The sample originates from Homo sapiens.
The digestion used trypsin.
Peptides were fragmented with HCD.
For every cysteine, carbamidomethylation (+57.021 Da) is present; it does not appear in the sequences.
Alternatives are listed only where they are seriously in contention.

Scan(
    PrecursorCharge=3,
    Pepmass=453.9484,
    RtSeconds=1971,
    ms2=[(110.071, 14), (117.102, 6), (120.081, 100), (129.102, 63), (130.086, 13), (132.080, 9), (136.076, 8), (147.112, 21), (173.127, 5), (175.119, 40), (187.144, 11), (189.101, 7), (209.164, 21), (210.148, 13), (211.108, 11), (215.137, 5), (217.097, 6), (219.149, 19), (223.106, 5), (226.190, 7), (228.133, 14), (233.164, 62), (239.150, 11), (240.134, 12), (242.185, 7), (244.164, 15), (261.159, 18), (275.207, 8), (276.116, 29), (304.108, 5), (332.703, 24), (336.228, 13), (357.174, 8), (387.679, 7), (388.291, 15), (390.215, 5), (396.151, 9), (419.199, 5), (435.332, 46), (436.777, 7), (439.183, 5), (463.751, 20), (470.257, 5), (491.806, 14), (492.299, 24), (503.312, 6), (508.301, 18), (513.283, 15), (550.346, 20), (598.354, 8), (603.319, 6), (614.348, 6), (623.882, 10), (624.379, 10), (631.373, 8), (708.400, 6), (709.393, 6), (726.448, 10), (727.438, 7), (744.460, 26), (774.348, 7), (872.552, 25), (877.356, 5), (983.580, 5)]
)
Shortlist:
* LFVQKLQDLKK - very strong, 99%
Chemical formula: C64H110N16O16; Calculated monoisotopic mass: 1358.8286 Da; Precursor mass error: -3.8 ppm; Protein: Guanylate-binding protein 1 (GBP1, P32455); Species: Homo sapiens; Precursor neutral mass: 1358.823 Da; Order not fixed by the main ion series: V3-Q4
Peak annotations: 120.081 = immonium F; 129.102 = y1-H2O; 233.164 = a2; 744.460 = y6; 872.552 = y7; 492.299 = y8-NH3^2; 147.112 = y1; 550.346 = y9^2; 261.159 = b2; 388.291 = y3; 491.806 = y8-H2O^2; 228.133 = internal VQ; 130.086 = y1-NH3; 726.448 = y6-H2O; 624.379 = y10^2 iso1; 623.882 = y10^2; 598.354 = b10-H2O^2; 357.174 = internal LQD; 631.373 = y5; 275.207 = y2; 242.185 = internal KL; 436.777 = y7^2; 727.438 = y6-NH3; 503.312 = y4; 614.348 = y5-NH3; 470.257 = internal LQDL; 983.580 = y8-NH3